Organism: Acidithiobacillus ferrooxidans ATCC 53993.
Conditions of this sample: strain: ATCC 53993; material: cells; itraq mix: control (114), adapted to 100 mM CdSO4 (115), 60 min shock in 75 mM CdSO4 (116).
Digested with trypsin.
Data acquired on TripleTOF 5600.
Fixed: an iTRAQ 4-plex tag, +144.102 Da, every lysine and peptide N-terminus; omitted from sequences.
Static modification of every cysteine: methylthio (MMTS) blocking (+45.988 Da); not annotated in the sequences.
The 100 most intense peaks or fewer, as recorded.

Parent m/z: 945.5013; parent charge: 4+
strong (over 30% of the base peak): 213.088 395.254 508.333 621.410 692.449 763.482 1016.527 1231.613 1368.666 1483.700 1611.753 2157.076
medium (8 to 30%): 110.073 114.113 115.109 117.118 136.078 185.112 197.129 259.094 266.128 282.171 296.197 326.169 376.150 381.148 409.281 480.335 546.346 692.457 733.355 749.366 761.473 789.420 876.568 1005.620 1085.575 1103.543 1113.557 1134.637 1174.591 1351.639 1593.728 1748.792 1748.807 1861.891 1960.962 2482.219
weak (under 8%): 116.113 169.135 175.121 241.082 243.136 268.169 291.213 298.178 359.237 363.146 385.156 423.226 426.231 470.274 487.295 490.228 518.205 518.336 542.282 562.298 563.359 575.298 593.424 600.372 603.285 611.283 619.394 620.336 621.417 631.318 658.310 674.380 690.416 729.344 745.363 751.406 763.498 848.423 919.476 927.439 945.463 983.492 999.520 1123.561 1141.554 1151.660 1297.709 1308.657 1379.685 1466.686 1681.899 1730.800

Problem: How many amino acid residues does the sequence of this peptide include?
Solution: Length: 33 residues.

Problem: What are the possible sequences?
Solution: HLILAAIEEYPDIPVVLHQDHGASPAVCIQAIR - 99%

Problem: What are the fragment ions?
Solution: 175.121 is y1, 359.237 is y3, 487.295 is y4, 600.372 is y5, 749.366 is y6, 848.423 is y7, 919.476 is y8, 1016.527 is y9, 1103.543 is y10, 1174.591 is y11, 1231.613 is y12, 1368.666 is y13, 1483.700 is y14, 1611.753 is y15, 1748.807 is y16, 1861.891 is y17, 1960.962 is y18, 2157.076 is y20, 2482.219 is y23, 282.171 is b1, 395.254 is b2, 508.333 is b3, 621.417 is b4, 692.457 is b5, 763.498 is b6, 876.568 is b7, 1005.620 is b8, 1134.637 is b9, 1297.709 is b10, 470.274 is y4-NH3, 999.520 is y9-NH3, 1351.639 is y13-NH3, 1466.686 is y14-NH3, 733.355 is y14-H2O^2+, 1593.728 is y15-H2O, 1730.800 is y16-H2O, 480.335 is a3, 326.169 is internal PDI, 381.148 is internal HQD, 518.205 is internal HQDH, 110.073 is imm H, 136.078 is imm Y, 114.113 is reporter ion, 115.109 is reporter ion, 116.113 is reporter ion, 117.118 is reporter ion

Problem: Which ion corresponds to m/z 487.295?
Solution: The signal at m/z 487.295 corresponds to y4, namely the last 4 residues (QAIR), charge 1+.